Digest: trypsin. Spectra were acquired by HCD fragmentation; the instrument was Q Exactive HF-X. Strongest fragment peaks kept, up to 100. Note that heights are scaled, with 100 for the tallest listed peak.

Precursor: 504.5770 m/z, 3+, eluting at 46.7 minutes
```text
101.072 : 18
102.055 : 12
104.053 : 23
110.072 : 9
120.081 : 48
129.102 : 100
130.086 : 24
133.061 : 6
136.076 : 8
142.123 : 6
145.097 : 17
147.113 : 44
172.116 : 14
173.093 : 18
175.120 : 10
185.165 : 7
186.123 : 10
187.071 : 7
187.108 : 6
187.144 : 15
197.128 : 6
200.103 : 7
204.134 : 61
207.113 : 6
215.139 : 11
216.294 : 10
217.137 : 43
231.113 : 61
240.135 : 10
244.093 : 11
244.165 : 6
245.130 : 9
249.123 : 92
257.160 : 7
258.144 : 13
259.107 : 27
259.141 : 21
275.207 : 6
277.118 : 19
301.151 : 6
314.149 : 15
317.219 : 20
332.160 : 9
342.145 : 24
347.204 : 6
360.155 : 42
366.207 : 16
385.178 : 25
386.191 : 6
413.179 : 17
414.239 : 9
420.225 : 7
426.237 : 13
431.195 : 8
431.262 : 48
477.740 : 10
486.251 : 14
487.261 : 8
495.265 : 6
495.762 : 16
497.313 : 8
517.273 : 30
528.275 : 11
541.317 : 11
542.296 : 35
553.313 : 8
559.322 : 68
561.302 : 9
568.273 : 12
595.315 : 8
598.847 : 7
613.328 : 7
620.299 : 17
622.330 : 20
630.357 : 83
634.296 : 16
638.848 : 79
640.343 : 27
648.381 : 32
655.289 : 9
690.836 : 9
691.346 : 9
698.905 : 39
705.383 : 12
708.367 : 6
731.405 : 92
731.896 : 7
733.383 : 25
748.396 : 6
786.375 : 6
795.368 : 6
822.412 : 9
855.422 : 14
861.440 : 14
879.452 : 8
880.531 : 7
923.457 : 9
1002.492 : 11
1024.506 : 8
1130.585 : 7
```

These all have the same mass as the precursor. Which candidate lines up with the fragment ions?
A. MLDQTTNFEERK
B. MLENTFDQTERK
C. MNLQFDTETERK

Best fit: A
Count of matched b and y ions: 10 for A, 6 for B and 3 for C.

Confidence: almost certain, 99%
Fragment annotation: 129.102: y1-H2O, 120.081: F immonium, 147.113: y1, 217.137: a2, 360.155: b3, 342.145: b3-H2O, 130.086: y1-NH3, 104.053: M immonium, 101.072: Q immonium, 634.296: y10^2+, 102.055: E immonium, 568.273: y9-NH3^2+, 691.346: y5-NH3, 690.836: y11^2+, 822.412: y6, 332.160: a3, 923.457: y7, 245.130: b2, 414.239: y3-H2O, 561.302: y4, 1024.506: y8, 708.367: y5